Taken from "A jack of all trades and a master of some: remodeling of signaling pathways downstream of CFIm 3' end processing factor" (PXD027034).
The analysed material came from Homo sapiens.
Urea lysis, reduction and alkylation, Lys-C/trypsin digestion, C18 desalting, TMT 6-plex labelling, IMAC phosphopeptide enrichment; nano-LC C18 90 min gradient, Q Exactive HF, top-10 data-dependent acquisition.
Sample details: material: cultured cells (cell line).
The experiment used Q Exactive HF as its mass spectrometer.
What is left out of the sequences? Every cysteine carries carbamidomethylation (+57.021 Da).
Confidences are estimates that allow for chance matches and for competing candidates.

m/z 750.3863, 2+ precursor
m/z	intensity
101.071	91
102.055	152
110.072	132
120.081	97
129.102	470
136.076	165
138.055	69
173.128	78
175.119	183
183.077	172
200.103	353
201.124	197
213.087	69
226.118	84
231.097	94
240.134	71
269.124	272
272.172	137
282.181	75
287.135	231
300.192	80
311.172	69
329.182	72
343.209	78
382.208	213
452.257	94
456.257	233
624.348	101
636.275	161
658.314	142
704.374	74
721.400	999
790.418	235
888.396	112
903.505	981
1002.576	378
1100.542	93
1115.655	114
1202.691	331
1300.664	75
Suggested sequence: AQSLVIS(+79.97)PPAPSPR, 99%
Modifications: phosphorylation on S7
Intensity explained: 77%
Bonds covered: 9 of 13
Source protein: Proliferation marker protein Ki-67 (MKI67, P46013)
Position in protein: 573-586
Residues the ladder does not order: A1-Q2, V5-I6, P9-A10, P11-S12
Assignments:
101.071	91	imm. Q
102.055	152	n/a
110.072	132	n/a
120.081	97	n/a
129.102	470	n/a
136.076	165	n/a
138.055	69	n/a
173.128	78	internal SL-CO
175.119	183	y1
183.077	172	b2-NH3
200.103	353	b2
201.124	197	internal SL
213.087	69	n/a
226.118	84	n/a
231.097	94	n/a
240.134	71	n/a
269.124	272	b3-H2O
272.172	137	y2
282.181	75	internal SLV-H2O
287.135	231	b3
300.192	80	internal SLV
311.172	69	internal QSL-H2O
329.182	72	internal QSL
343.209	78	n/a
382.208	213	b4-H2O
452.257	94	y9-H3PO4²⁺
456.257	233	y4
624.348	101	y6
636.275	161	n/a
658.314	142	n/a
704.374	74	y7-NH3
721.400	999	y7
790.418	235	y8-H3PO4
888.396	112	y8
903.505	981	y9-H3PO4
1002.576	378	y10-H3PO4
1100.542	93	y10
1115.655	114	y11-H3PO4
1202.691	331	y12-H3PO4
1300.664	75	y12